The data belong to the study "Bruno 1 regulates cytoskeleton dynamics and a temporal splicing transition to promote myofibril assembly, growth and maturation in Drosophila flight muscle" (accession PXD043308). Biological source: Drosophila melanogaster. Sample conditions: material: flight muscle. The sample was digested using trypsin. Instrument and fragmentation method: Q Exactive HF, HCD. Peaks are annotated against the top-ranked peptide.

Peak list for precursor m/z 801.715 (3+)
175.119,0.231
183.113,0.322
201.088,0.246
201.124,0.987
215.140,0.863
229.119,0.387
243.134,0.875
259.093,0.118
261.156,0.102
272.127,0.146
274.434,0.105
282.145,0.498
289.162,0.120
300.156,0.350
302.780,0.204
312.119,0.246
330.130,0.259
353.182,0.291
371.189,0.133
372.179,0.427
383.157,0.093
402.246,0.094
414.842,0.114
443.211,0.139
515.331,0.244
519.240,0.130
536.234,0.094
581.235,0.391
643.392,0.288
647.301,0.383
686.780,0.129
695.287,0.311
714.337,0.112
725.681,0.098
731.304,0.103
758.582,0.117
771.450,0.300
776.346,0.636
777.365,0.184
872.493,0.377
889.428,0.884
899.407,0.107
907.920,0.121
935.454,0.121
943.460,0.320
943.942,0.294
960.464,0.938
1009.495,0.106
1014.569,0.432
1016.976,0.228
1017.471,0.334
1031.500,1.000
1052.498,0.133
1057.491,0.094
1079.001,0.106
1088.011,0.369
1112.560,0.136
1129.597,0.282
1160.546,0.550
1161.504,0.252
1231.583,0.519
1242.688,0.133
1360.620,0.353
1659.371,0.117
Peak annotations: [(175.119, "y1 +R"), (289.162, "y2 +N"), (402.246, "y3 +L"), (515.331, "y4 +L"), (643.392, "y5 +Q"), (771.450, "y6 +Q"), (872.493, "y7 +T"), (1014.569, "y9 +AA"), (1129.597, "y10 +D"), (1242.688, "y11 +L"), (907.920, "y16++"), (1016.976, "y18++ +FA"), (1052.498, "y19++ +A"), (1088.011, "y20++ +A"), (725.681, "y20+++"), (229.119, "b2 +EV"), (300.156, "b3 +A"), (371.189, "b4 +A"), (1112.560, "y10-NH3"), (899.407, "y16-NH3++"), (1079.001, "y20-H2O++"), (282.145, "b3-H2O"), (353.182, "b4-H2O"), (201.124, "a2"), (1017.471, "y18++ 13C")]
Peptide matches:
1. EVAAFAQFGSDLDAATQQLLNR + a potassium ion in place of a proton (+37.956 Da) (site open) | very likely
Source protein: ATP synthase subunit alpha, mitochondrial (blw, P35381)
Organism: Drosophila melanogaster
Neutral mass: 2402.123 Da